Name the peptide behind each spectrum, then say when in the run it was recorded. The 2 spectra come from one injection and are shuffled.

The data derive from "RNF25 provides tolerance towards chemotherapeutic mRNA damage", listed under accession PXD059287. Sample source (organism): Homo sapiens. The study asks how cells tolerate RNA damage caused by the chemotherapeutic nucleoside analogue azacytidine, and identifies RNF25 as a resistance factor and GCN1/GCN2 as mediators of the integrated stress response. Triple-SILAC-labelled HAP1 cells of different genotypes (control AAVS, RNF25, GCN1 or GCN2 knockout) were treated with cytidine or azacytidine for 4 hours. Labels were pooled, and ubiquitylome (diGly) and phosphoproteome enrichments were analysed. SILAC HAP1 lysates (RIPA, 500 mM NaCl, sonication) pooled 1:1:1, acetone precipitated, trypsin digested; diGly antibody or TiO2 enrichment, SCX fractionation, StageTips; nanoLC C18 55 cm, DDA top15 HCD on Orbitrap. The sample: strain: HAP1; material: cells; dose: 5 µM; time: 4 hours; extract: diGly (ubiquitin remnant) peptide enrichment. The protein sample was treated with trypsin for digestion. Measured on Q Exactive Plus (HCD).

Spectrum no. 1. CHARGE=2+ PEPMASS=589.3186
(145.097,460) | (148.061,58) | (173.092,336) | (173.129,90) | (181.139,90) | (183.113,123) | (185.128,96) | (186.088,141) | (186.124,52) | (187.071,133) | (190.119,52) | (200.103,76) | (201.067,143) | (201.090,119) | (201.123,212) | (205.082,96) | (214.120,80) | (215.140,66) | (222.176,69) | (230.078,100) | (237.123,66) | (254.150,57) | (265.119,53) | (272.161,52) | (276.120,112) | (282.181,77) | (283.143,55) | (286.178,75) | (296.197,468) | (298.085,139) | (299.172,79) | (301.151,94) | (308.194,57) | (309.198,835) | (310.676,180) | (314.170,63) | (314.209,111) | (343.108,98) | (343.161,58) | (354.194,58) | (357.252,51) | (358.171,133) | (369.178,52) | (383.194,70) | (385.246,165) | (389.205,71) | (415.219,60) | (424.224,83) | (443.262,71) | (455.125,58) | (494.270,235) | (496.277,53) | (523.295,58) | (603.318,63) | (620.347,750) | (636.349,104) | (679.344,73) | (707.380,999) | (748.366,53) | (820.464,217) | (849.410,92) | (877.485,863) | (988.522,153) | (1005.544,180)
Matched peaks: a2 145.097, b2 173.092, LS-CO internal 173.129, y1 181.139, LS-H2O internal 183.113, QG internal 186.088, AQ internal 200.103, LS internal 201.123, b3-H2O 283.143, QGL internal 299.172, b3 301.151, y2 309.198, y5^2 310.676, VDQ internal 343.161, y6^2 354.194, b4 358.171, y3 424.224, y9-H2O^2 494.270, y4 523.295, y5-NH3 603.318, y5 620.347, y6 707.380, y7 820.464, y8 877.485, y9-NH3 988.522, y9 1005.544
Likeliest peptide: TAQGLSPVDQR(+6.02), firm
Elution time: 28.9 minutes

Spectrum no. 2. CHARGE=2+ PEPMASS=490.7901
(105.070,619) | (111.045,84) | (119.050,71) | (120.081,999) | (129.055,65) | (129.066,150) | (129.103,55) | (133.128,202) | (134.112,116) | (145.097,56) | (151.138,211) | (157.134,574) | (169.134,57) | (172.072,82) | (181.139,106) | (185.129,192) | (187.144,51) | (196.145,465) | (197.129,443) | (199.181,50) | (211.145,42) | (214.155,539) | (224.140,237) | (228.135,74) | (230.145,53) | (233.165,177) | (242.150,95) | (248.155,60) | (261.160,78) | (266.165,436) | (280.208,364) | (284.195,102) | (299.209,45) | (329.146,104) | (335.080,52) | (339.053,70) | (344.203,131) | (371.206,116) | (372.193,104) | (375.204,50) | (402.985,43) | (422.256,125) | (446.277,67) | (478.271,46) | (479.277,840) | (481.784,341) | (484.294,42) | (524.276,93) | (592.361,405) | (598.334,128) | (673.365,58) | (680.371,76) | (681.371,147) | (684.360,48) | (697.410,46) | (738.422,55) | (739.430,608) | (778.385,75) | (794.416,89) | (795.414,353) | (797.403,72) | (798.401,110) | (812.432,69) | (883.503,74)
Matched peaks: immonium F 120.081, y1-H2O 133.128, y1-NH3 134.112, y1 151.138, a2 214.155, b2-H2O 224.140, LGG internal 228.135, IF-CO internal 233.165, b2 242.150, y2-H2O 248.155, IF internal 261.160, y2 266.165, GGVD internal 329.146, b3-H2O 371.206, b3-NH3 372.193, FLGG internal 375.204, y4 422.256, y5 479.277, prec-H2O^2 481.784, b4-H2O 484.294, y6 592.361, b6-H2O 598.334, b7-H2O 697.410, y7 739.430, b8-H2O 812.432
Likeliest peptide: QIFLGGVDK(+4.03), firm
Elution time: 46.5 minutes